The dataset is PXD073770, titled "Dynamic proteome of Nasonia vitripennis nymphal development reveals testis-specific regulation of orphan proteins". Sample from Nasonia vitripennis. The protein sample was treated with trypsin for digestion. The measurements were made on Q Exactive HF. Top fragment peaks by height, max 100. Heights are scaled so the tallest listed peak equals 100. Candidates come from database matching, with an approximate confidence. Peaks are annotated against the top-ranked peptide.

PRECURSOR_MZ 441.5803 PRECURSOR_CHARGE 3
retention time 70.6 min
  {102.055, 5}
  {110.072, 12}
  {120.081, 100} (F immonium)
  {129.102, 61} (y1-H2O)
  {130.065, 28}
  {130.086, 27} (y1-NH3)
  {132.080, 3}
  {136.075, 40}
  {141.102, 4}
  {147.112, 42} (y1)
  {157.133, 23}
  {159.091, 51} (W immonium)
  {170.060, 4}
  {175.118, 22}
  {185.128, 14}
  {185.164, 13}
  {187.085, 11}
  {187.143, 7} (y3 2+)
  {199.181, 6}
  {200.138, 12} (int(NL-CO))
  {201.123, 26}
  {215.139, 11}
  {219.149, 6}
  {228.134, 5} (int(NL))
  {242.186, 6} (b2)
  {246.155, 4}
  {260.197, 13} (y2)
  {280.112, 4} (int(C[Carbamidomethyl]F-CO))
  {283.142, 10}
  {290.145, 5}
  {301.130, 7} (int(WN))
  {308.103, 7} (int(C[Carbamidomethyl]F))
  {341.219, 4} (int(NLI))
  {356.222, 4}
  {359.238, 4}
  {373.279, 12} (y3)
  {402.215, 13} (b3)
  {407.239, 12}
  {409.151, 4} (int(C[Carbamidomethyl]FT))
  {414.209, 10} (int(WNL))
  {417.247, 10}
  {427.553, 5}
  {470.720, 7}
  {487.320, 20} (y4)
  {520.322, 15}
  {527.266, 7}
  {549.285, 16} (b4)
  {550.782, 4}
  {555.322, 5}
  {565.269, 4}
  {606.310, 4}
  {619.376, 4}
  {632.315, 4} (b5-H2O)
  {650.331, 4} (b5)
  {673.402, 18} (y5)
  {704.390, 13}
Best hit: KLC[Carbamidomethyl]FTWNLIK (99%)
Modified residues: carbamidomethylation on C3
Error: -2.0 ppm
Backbone bonds with an ion: 8 of 9
Source protein: Dynein axonemal assembly factor 1 homolog (100117790, A0A7M7H1I1)
Protein positions: 61-70
Taxon: Nasonia vitripennis
Observed mass: 1321.719 Da
Residues whose order the peaks leave open: K1-L2